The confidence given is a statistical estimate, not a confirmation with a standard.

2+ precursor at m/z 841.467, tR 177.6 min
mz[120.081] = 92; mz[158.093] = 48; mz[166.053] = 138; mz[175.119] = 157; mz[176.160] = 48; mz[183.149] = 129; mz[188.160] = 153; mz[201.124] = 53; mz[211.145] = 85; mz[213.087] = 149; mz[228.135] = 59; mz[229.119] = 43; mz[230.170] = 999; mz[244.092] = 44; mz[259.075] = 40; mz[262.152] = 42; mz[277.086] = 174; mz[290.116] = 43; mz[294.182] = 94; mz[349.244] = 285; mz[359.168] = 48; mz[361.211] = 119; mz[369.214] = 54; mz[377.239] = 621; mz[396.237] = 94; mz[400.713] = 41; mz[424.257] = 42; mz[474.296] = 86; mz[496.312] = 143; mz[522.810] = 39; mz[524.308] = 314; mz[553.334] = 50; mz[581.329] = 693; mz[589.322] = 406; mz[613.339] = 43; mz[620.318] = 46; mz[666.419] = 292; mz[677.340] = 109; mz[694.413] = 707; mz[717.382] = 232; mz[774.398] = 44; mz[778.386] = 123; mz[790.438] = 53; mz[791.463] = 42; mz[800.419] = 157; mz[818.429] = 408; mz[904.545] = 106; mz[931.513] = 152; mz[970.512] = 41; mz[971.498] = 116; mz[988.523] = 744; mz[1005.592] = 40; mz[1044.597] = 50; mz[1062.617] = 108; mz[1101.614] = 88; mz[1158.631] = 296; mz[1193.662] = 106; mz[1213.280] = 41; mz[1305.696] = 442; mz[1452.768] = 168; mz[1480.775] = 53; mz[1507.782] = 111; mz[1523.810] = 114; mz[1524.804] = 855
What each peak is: imm F (120.081), y1-NH3 (158.093), y1 (175.119), int. LP-CO (183.149), int. LP (211.145), int. LN (228.135), cleaved tag (230.170), y2 (262.152), int. TGM (290.116), a1 (349.244), y3-NH3 (359.168), int. PITG (369.214), b1 (377.239), a2 (496.312), b2 (524.308), a3 (553.334), b3 (581.329), int. PITGML (613.339), y5 (620.318), a4 (666.419), y6 (677.340), b4 (694.413), y7 (778.386), b5 (791.463), b6 (904.545), y9-H2O (970.512), y9-NH3 (971.498), y9 (988.523), b7 (1005.592), b8 (1062.617), y10 (1101.614), y11 (1158.631), b9 (1193.662), y12 (1305.696)
First choice: (+229.16)-FFGLPITGMLNSR
Match probability: 99%
Modifications: a TMT 6/10/11-plex tag on the N-terminus
Monoisotopic mass: 1680.9224 Da
Intensity explained: 64%
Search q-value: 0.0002
Protein: Matrilysin (MMP7, P09237)
Protein positions: 65-77
Species: Homo sapiens
Precursor neutral mass: 1680.919 Da
Probably mixed in: (+229.16)-MLDQTLLDLNEM(+15.99)/2 at m/z 840.92, with y1 (166.053), b2 (474.296), b3 (589.322), b4 (717.382), b5 (818.429), b6 (931.513), b7 (1044.597)

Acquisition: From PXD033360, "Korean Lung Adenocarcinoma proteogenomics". The sample was obtained from Homo sapiens. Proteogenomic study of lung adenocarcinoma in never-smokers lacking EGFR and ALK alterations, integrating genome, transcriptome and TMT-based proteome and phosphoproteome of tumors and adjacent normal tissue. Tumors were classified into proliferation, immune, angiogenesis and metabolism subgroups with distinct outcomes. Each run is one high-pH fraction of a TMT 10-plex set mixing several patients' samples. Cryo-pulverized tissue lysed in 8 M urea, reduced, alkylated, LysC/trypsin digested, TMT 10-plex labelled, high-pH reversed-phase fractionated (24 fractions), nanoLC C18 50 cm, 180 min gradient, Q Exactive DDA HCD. Sample details: material: lung tissue; clinical group: never-smoker lung adenocarcinoma without EGFR or ALK alteration; extract: tryptic peptides, high-pH reversed-phase fraction, global proteome; fraction: 13. The proteins were cleaved with trypsin. The spectra come from Q Exactive, and fragmentation was by HCD.